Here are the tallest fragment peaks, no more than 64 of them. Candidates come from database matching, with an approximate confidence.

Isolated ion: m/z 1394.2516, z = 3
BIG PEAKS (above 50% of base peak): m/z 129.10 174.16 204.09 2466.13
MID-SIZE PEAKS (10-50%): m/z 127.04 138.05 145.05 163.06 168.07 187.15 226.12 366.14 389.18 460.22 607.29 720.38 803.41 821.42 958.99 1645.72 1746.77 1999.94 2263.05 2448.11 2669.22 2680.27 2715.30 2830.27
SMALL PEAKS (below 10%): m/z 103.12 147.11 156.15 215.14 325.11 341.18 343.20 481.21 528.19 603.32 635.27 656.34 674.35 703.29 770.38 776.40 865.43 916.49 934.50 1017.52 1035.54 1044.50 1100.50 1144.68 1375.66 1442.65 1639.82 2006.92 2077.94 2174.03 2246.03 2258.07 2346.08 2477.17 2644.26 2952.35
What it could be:
1) TLPQYAFITPN[+1702.5813]MTNDGHDSNIK with an M+1 precursor, 90%
PTMs: an N-glycan of composition HexNAc2Hex8 on N11
Precursor neutral mass: 4179.733 Da (M+1 peak)
What each peak is:
| m/z | ion |
|---|---|
| 129.10 | y1-18 |
| 138.05 | ox HexNAc fragment |
| 147.11 | y1 |
| 168.07 | ox HexNAc-2H2O |
| 204.09 | ox HexNAc |
| 215.14 | b2 |
| 366.14 | ox HexHexNAc |
| 389.18 | int PQY |
| 460.22 | int PQYA |
| 528.19 | ox Hex2HexNAc |
| 603.32 | b5 |
| 607.29 | int PQYAF |
| 656.34 | b6-18 |
| 674.35 | b6 |
| 720.38 | int PQYAFI |
| 770.38 | y7 |
| 803.41 | b7-18 |
| 821.42 | b7 |
| 916.49 | b8-18 |
| 934.50 | b8 |
| 1035.54 | b9 |
| 1100.50 | y10 |
| 1442.65 | y13 |
| 2246.03 | y20-17 |
| 2263.05 | y20 |
| 2477.17 | Y0 |
| 2680.27 | Y1 |

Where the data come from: Digestion was done with trypsin.